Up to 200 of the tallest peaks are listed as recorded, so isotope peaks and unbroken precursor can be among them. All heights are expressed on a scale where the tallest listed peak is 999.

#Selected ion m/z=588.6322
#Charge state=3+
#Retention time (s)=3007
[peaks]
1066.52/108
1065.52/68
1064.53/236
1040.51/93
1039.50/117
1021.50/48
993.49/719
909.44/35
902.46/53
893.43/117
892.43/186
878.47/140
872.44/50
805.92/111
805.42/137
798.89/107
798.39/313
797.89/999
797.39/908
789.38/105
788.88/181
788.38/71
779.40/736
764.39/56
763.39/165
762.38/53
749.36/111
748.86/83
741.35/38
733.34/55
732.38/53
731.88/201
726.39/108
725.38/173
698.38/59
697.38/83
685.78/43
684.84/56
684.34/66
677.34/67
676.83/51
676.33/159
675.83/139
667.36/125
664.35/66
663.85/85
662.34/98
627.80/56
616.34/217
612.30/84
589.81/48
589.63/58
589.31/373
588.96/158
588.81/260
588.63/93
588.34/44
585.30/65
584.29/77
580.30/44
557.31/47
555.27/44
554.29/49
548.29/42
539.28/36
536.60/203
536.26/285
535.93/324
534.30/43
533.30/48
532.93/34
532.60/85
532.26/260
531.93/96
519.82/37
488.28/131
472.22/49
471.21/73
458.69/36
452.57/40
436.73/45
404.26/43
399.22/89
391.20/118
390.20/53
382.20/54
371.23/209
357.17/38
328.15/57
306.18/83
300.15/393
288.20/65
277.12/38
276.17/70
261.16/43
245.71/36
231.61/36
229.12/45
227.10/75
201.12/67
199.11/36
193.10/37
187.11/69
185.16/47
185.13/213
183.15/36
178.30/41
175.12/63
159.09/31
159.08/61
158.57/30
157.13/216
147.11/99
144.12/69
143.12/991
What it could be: {"(+57.02)-LPETNLFETEETRK": 0.90}
PTMs: carbamidomethylation on the N-terminus; Molecular formula: C76H122N20O28; Calculated mass: 1762.8737 Da; Precursor error: +0.6 ppm; Intensity explained: 43%; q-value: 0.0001; Protein match: Lysine--tRNA ligase (KARS1, Q15046); Position in protein: 408-421; Taxon: Homo sapiens
Annotation: y13(2+) M+1 (797.89), a1 (143.12), y13(2+) (797.39), y13(2+) M+2 (798.39), y7 (892.43), y13-NH3(2+) (788.88), b6 (725.38), y6 (763.39), y11-NH3(2+) M+1 (676.33), precursor(3+) M+1 (588.96), y11-NH3(2+) (675.83), y8 (1039.50), y7 M+1 (893.43), y12(2+) M+1 (749.36), b6 M+1 (726.39), y13(2+) M+3 (798.89), y13-NH3(2+) M+1 (789.38), y1 (147.11), y5 (662.34), y13(3+) (531.93), precursor(3+) (588.63), y8 M+1 (1040.51), b5 (612.30), y12(2+) (748.86), y13-H2O(2+) (788.38), a1 M+1 (144.12), y11-NH3(2+) M+3 (677.34), y11(2+) (684.34), int(PET) (328.15), y11(2+) M+1 (684.84), y6 M+1 (764.39), y6(2+) (382.20), int(LFE) (390.20), y11-NH3(2+) M+2 (676.83), b7 (872.44), y4 (533.30), y8-H2O (1021.50), int(PETNL) (555.27), y3 (404.26)

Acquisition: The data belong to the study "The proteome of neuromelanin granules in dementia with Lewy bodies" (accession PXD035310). Sample origin: Homo sapiens. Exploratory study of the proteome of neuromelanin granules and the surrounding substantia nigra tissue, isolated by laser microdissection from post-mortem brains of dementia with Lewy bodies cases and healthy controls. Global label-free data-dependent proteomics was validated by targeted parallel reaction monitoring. Digestion protease: trypsin. Fragment spectra were generated by HCD and measured on Orbitrap Fusion Lumos.